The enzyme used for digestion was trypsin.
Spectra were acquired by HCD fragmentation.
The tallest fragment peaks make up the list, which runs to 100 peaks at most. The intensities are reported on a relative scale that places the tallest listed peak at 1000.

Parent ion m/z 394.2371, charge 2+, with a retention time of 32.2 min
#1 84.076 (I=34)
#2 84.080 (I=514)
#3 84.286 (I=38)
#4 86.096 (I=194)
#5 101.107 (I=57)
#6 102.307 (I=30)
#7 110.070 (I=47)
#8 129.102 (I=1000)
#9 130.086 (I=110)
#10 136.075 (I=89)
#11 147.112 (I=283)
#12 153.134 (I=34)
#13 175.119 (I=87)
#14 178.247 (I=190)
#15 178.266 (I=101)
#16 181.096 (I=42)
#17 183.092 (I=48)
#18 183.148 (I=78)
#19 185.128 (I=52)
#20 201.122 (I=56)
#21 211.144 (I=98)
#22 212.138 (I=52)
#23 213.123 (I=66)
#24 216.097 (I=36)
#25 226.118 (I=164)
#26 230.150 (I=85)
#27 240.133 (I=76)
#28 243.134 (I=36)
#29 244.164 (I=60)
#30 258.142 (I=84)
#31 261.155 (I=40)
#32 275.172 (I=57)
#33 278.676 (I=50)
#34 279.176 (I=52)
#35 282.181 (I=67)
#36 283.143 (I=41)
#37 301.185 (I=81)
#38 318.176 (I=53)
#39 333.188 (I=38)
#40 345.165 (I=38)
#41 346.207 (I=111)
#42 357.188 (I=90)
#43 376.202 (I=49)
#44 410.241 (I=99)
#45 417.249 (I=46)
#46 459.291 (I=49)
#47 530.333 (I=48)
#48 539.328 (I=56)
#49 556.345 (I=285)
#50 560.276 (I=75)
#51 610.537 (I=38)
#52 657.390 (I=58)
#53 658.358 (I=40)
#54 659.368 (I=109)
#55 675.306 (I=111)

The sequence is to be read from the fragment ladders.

In neutral form, the 2+ precursor at m/z 394.2371 has a mass of 786.460 Da.

The y ions, taken from the C-terminus, build up from water plus a proton (19.018):
y1 147.112: +128.094 = K
y2 261.155: +114.043 = N
y3 318.176: +57.021 = G
y4 417.249: +99.073 = V
y5 530.333: +113.084 = L/I
y6 659.368: +129.035 = E
Step from the final y ion to the whole peptide (MH+): 128.10 = K

This spectrum was matched to KELVGNK, which has a computed mass of 786.460 Da. Note that the steps do not separate L from I.

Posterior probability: 99%
Fragment annotation:
* 84.08 = imm(K-NH3)
* 86.10 = imm(L/I)
* 101.11 = a1
* 129.10 = y1-H2O
* 130.09 = y1-NH3
* 147.11 = y1
* 230.15 = a2
* 240.13 = b2-H2O
* 258.14 = b2
* 261.16 = y2
* 318.18 = y3
* 417.25 = y4
* 530.33 = y5
* 659.37 = y6
Further peaks fit a co-eluting peptide: KTPLAQK (2+), giving y2 275.17, y3 346.21, y4 459.29, y5 556.35, y6 657.39